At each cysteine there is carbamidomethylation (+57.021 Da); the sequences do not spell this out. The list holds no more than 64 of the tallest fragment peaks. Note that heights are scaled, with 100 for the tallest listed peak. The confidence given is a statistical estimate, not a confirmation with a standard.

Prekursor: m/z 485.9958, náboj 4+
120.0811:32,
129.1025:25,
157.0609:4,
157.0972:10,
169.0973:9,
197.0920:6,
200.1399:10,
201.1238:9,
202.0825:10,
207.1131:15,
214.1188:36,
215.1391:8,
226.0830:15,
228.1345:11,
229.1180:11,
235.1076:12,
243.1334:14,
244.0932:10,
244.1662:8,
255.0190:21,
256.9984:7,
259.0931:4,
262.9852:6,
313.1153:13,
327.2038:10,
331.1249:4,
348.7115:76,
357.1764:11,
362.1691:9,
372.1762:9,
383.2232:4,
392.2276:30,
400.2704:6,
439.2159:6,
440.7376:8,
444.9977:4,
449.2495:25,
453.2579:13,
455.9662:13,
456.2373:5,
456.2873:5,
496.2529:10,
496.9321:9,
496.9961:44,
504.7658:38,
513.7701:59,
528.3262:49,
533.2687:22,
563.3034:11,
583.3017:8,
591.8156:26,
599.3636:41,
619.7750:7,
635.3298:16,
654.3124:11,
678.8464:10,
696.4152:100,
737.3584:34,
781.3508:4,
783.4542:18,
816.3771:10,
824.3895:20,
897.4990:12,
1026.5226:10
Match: VNLEESSGVENSPAGARPK
Assignment confidence: 99%
PTMs: none | Elemental formula: C80H133N25O31 | Calculated monoisotopic mass: 1939.9599 Da | Bonds covered: 14 of 18 | Source protein: Sec1 family domain-containing protein 1 (SCFD1, Q8WVM8) | Location: 292-310 | Protein's organism: Homo sapiens | Order not shown by the fragments: V1-N2, G15-A16, P18-K19
Interpreted peaks:
120.0811:32 = ?,
129.1025:25 = y1-H2O,
157.0609:4 = ?,
157.0972:10 = int(GV),
169.0973:9 = int(PA),
197.0920:6 = b2-NH3,
200.1399:10 = int(NL-CO),
201.1238:9 = int(VE-CO),
202.0825:10 = int(NS),
207.1131:15 = ?,
214.1188:36 = b2,
215.1391:8 = int(LE-CO),
226.0830:15 = int(EN-H2O),
228.1345:11 = int(NL),
229.1180:11 = int(VE),
235.1076:12 = ?,
243.1334:14 = int(LE),
244.0932:10 = int(EN),
244.1662:8 = y2,
255.0190:21 = ?,
256.9984:7 = ?,
259.0931:4 = int(EE),
262.9852:6 = ?,
313.1153:13 = int(ENS-H2O),
327.2038:10 = b3,
331.1249:4 = int(ENS),
348.7115:76 = y7^2,
357.1764:11 = int(NLE),
362.1691:9 = ?,
372.1762:9 = int(LEE),
383.2232:4 = y8-H2O^2,
392.2276:30 = y8^2,
400.2704:6 = y3,
439.2159:6 = b4-NH3,
440.7376:8 = y9-NH3^2,
444.9977:4 = ?,
449.2495:25 = y9^2,
453.2579:13 = int(PAGAR),
455.9662:13 = ?,
456.2373:5 = ?,
456.2873:5 = ?,
496.2529:10 = ?,
496.9321:9 = ?,
496.9961:44 = ?,
504.7658:38 = y10-H2O^2,
513.7701:59 = y10^2,
528.3262:49 = y5,
533.2687:22 = ?,
563.3034:11 = y11^2,
583.3017:8 = y12-NH3^2,
591.8156:26 = y12^2,
599.3636:41 = y6,
619.7750:7 = ?,
635.3298:16 = y13^2,
654.3124:11 = b6-H2O,
678.8464:10 = y14^2,
696.4152:100 = y7,
737.3584:34 = ?,
781.3508:4 = ?,
783.4542:18 = y8,
816.3771:10 = b8,
824.3895:20 = ?,
897.4990:12 = y9,
1026.5226:10 = y10

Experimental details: Species: Homo sapiens. Digestion: trypsin. The fragments were produced by HCD.